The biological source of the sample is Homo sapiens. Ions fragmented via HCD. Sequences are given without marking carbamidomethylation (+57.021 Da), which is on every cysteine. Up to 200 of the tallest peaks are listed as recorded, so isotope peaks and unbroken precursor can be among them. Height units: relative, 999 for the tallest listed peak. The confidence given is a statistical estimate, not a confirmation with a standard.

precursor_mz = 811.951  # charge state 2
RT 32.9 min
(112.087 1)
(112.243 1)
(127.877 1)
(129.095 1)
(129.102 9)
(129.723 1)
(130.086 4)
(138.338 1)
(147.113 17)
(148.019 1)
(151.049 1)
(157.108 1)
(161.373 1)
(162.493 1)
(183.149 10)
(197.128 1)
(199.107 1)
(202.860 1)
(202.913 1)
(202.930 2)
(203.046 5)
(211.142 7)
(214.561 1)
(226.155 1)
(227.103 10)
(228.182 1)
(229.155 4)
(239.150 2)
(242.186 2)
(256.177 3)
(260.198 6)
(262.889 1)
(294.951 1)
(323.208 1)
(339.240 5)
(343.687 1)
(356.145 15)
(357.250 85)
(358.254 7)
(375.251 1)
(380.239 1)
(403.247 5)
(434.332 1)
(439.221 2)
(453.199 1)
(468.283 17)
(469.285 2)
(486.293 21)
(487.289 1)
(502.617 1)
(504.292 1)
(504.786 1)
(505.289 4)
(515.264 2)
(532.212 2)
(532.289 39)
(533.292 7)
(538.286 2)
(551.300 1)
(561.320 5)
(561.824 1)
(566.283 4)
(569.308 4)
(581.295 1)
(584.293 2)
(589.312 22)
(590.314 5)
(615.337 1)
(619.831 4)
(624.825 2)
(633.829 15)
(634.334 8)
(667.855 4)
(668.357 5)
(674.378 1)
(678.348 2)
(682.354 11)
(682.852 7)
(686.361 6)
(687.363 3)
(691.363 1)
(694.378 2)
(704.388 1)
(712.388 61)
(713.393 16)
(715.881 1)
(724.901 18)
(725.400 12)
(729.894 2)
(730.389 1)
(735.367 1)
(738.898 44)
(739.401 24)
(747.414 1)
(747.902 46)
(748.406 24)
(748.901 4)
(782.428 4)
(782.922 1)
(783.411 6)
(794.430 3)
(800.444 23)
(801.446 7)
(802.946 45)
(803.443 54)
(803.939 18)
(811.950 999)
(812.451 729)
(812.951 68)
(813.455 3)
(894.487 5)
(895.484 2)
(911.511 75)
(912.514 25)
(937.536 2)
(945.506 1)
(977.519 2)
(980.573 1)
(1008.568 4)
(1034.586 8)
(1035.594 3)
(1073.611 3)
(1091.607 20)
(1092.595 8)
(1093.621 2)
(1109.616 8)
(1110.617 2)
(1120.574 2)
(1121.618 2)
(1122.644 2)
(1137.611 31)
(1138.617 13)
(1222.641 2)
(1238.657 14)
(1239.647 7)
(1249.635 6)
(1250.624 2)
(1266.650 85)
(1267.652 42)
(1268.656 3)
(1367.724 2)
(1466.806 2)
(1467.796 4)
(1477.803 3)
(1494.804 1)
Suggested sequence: RVFEGPPKPEEPLK [high, 99%]
Mods: none | Molecular formula: C75H119N19O21 | Intensity explained: 93% | Bond coverage: 12 of 13 | From protein: Neutral cholesterol ester hydrolase 1 (NCEH1, Q6PIU2) | Species: Homo sapiens
Fragment assignments: [(112.087, "imm. R-NH3"), (129.102, "y1-H2O"), (130.086, "y1-NH3"), (147.113, "y1"), (199.107, "internal PE-CO"), (226.155, "internal PK"), (227.103, "internal PE"), (228.182, "a2"), (239.150, "b2-NH3"), (242.186, "y2-H2O"), (256.177, "b2"), (260.198, "y2"), (323.208, "internal PPK"), (339.240, "y3-H2O"), (356.145, "internal PEE"), (357.250, "y3"), (358.254, "y3 isotope"), (375.251, "a3"), (403.247, "b3"), (453.199, "internal PEEP"), (468.283, "y4-H2O"), (469.285, "y4-H2O isotope"), (486.293, "y4"), (504.292, "a4"), (504.786, "b9(2+)"), (515.264, "b4-NH3"), (532.289, "b4"), (533.292, "b4 isotope"), (566.283, "internal PEEPL"), (569.308, "b10(2+)"), (581.295, "internal PKPEE"), (589.312, "b5"), (590.314, "b5 isotope"), (615.337, "y5"), (624.825, "b11-H2O(2+)"), (633.829, "b11(2+)"), (634.334, "b11(2+) isotope"), (668.357, "b6-H2O"), (678.348, "internal PPKPEE"), (682.354, "b12(2+)"), (682.852, "b12(2+) isotope"), (686.361, "b6"), (687.363, "b6 isotope"), (694.378, "y6-H2O"), (712.388, "y6"), (713.393, "y6 isotope"), (724.901, "y13-H2O(2+)"), (725.400, "y13-H2O(2+) isotope"), (729.894, "b13-H2O(2+)"), (738.898, "b13(2+)"), (739.401, "b13(2+) isotope"), (783.411, "b7"), (802.946, "p-H2O(2+)"), (803.443, "p-NH3(2+)"), (803.939, "p-NH3(2+) isotope"), (811.950, "p(2+)"), (812.451, "p(2+) isotope"), (812.951, "p(2+) 2nd isotope"), (813.455, "p(2+) 3rd isotope"), (894.487, "b8-NH3"), (895.484, "b8-NH3 isotope"), (911.511, "b8"), (912.514, "b8 isotope"), (937.536, "y8"), (980.573, "a9"), (1008.568, "b9"), (1034.586, "y9"), (1035.594, "y9 isotope"), (1073.611, "y10-H2O"), (1091.607, "y10"), (1109.616, "a10"), (1110.617, "a10 isotope"), (1120.574, "b10-NH3"), (1137.611, "b10"), (1138.617, "b10 isotope"), (1238.657, "a11"), (1249.635, "b11-NH3"), (1266.650, "b11"), (1267.652, "b11 isotope"), (1268.656, "b11 2nd isotope"), (1367.724, "y12")]